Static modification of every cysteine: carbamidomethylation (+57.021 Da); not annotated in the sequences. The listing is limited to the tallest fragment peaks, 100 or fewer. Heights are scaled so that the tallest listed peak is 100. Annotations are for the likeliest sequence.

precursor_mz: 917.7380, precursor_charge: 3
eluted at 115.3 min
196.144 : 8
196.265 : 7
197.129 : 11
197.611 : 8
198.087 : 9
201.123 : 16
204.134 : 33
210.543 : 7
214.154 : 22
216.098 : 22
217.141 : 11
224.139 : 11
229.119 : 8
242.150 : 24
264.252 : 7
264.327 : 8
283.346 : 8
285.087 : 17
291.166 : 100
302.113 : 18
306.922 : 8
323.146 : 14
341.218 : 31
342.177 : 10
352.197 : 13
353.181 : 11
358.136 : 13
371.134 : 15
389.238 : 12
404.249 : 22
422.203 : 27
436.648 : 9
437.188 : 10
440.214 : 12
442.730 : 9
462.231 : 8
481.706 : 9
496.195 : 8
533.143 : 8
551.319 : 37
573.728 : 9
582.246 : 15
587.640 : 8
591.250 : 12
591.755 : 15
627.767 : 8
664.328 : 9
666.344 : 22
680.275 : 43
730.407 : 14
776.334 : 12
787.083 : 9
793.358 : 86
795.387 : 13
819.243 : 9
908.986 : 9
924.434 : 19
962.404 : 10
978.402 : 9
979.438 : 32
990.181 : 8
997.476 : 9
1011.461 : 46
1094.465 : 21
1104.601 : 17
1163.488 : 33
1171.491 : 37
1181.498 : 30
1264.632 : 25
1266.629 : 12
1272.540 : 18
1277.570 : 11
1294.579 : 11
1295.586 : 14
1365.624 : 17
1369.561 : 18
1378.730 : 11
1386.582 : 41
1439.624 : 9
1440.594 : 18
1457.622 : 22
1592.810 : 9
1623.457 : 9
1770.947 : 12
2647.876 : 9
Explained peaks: 204.134 y2 | 291.166 y3 | 404.249 y4 | 551.319 y5 | 666.344 y6 | 795.387 y7 | 924.434 y8 | 1011.461 y9 | 1171.491 y10 | 1272.540 y11 | 1386.582 y12 | 1457.622 y13 | 323.146 b3 | 437.188 b4 | 680.275 b6 | 793.358 b7 | 979.438 b8 | 1094.465 b9 | 1181.498 b10 | 591.250 b10^2+ | 1294.579 b11 | 1365.624 b12 | 627.767 y11-18^2+ | 1369.561 y12-17 | 1440.594 y13-17 | 776.334 b7-17 | 962.404 b8-17 | 481.706 b8-17^2+ | 1163.488 b10-18 | 582.246 b10-18^2+ | 198.087 internal NT-18 | 201.123 internal SL | 216.098 internal NT | 229.119 internal DL | 302.113 internal WD | 358.136 internal NQD | 591.755 b10^2+ iso1 | 1295.586 b11 iso1
Best hit: NAHNQDLWDSLANTCSEEDFISGK (prob. 0.99)
Modified residues: only the fixed ones | Precursor error: +1.6 ppm | Explained intensity: 63% | Cleavages seen: 19 of 23 | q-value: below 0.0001 | Source protein: Aminopeptidase (erap2, A0A8C4I539) | Location: 473-496 | Measured neutral mass: 2750.192 Da | Order not shown by the fragments: N1-H3, Q5-D6, G23-K24

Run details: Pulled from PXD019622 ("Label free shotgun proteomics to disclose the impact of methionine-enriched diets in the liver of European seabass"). The sample is from Dicentrarchus labrax. Experimental condition: material: liver; time: 85 days of feeding. Protease used: trypsin. The mass spectrometer used for acquisition was Q Exactive.